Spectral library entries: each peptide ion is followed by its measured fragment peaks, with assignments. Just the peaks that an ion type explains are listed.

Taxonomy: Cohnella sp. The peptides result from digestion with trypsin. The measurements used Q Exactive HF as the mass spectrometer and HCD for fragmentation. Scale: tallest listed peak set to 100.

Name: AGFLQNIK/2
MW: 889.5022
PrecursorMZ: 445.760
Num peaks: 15
101.07 19 a2
120.08 100 immonium F
129.07 13 b2
129.10 22 y1-H2O
130.09 10 y1-NH3
147.11 17 y1
276.13 12 b3
356.19 8 internal LQN
374.24 10 y3
484.29 8 y4-H2O
485.27 13 y4-NH3
502.30 24 y4
615.38 40 y5
762.45 9 y6
819.47 13 y7
Confidence: near certain, 99%

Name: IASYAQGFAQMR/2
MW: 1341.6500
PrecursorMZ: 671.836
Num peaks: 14
101.07 32 immonium Q
120.08 54 immonium F
136.08 76 immonium Y
157.13 52 a2
175.12 67 y1
185.13 79 b2
254.15 38 b3-H2O
272.16 31 b3
505.26 32 y4
662.83 33 prec-H2O^2
709.35 100 y6
837.41 91 y7
908.44 94 y8
1158.53 49 y10
Confidence: near certain, 99%

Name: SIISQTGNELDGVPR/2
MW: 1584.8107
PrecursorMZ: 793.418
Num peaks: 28
101.07 16 immonium Q
173.13 57 a2
175.12 15 y1
201.12 100 b2
216.10 16 internal SQ
272.17 94 y2
311.17 7 internal ISQ-H2O
314.21 22 b3
317.15 7 internal SQT
329.18 7 internal ISQ
383.23 8 b4-H2O
401.24 10 b4
428.26 40 y4
543.29 17 y5
584.29 7 y11-H2O^2
593.29 7 y11^2
627.81 7 y12-H2O^2
628.31 7 y12-H2O^2+i
656.38 17 y6
684.35 9 y13-H2O^2
785.42 16 y7
899.46 12 y8
956.48 62 y9
1057.53 73 y10
1185.59 16 y11
1255.60 11 y12-NH3
1272.62 64 y12
1385.70 15 y13
Confidence: near certain, 99%